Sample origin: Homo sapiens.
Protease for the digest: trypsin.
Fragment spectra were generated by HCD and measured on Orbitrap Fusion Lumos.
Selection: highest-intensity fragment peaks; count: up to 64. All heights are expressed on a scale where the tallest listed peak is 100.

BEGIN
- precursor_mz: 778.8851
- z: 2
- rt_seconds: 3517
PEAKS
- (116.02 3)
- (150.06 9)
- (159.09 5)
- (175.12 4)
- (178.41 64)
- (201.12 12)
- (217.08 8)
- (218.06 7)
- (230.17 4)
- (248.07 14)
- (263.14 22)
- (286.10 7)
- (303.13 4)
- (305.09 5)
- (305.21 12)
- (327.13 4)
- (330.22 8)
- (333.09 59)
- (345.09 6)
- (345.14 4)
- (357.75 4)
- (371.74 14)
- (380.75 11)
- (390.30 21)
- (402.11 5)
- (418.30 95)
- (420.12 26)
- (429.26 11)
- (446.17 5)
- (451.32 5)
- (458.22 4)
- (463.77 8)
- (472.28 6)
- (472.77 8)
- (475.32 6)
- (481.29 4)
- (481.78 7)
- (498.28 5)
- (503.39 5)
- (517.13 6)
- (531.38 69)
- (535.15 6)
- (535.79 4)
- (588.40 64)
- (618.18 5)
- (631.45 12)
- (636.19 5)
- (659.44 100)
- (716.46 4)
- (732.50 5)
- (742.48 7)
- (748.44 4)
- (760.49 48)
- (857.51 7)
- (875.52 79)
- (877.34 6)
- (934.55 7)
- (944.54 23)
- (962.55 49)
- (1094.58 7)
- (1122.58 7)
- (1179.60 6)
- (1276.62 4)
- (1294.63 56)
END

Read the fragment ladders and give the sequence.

The precursor is at m/z 778.8851, its charge is 2+, and its neutral mass is 1555.756 Da.

b ions, from the N-terminus, starting at a proton (1.007):
b1 418.30: +417.29 = L/I with the terminal +304.21
b2 531.38: +113.08 = L/I
b3 588.40: +57.02 = G
b4 659.44: +71.04 = A
b5 760.49: +101.05 = T
b6 875.52: +115.03 = D
b7 962.55: +87.03 = S
b8 1122.58: +160.03 = C(+57.02)
b9 1179.60: +57.02 = G
b10 1294.63: +115.03 = D
Taking water and the last b ion from MH+ leaves 244.12 = tentatively F + P, or L/I + M, order unknown

Together the steps give (+304.21)-LLGATDSC(+57.02)GD<gap 244.12>, with each open stretch written as its mass. Any L could be I.

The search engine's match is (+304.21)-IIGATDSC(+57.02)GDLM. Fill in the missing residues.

244.12 = LM (calculated 244.125)
Peptide mass: 1555.755 Da (calculated).

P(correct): 99%
Interpreted peaks:
b4 659.44
b1 418.30
b6 875.52
b2 531.38
b3 588.40
int(C(+57.02)GD) 333.09
b10 1294.63
b7 962.55
b5 760.49
int(DSC(+57.02)G) 420.12
b7-18 944.54
y2 263.14
a1 390.30
int(SC(+57.02)) 248.07
a4 631.45
cleaved tag 305.21
y1 150.06
int(TD) 217.08
a7 934.55
b6-18 857.51
int(C(+57.02)G) 218.06
b8 1122.58
b5-18 742.48
a8 1094.58
b9 1179.60
a2 503.39
int(SC(+57.02)G) 305.09
a5 732.50
int(C(+57.02)GDL) 446.17
b10-18 1276.62
int(GATD) 345.14